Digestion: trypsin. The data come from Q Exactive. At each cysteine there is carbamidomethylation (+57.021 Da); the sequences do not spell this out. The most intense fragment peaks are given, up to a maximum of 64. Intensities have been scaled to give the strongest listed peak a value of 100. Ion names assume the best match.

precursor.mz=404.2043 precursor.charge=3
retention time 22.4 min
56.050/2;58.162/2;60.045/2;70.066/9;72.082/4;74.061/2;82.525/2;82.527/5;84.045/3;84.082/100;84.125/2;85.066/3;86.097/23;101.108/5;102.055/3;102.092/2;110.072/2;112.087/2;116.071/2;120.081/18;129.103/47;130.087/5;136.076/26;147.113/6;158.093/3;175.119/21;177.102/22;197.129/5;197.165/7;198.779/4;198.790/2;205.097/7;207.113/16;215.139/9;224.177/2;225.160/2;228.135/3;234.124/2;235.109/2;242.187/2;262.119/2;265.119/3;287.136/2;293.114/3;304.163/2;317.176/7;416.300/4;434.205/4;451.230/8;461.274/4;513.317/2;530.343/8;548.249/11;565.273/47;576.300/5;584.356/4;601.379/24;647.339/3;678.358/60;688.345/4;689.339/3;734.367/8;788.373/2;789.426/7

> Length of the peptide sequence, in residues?
Its length is 11 residues.

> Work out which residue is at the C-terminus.
K (lysine).

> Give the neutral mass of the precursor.
1209.591 Da [(m/z − 1.00728) × 3].

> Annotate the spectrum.
y1 +K	147.113
y1^2+	74.061
y4 +GKE	461.274
y5 +D	576.300
y6 +A	647.339
y7 +S	734.367
b2 +AY	235.109
y1-18	129.103
y1-17	130.087
a2	207.113
S immonium	60.045
E-18 immonium	84.045
K-17 immonium	84.082
L/I immonium	86.097
K immonium	101.108
E immonium	102.055
Y immonium	136.076

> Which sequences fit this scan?
AYEISADGKEK (very strong, 98%)

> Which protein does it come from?
Elongation factor G (fusA, A0A0B7GUM4, Treponema phagedenis), residues 181 to 191.

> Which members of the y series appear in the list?
y1, y4, y5, y6 and y7.

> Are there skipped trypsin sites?
1, after K9.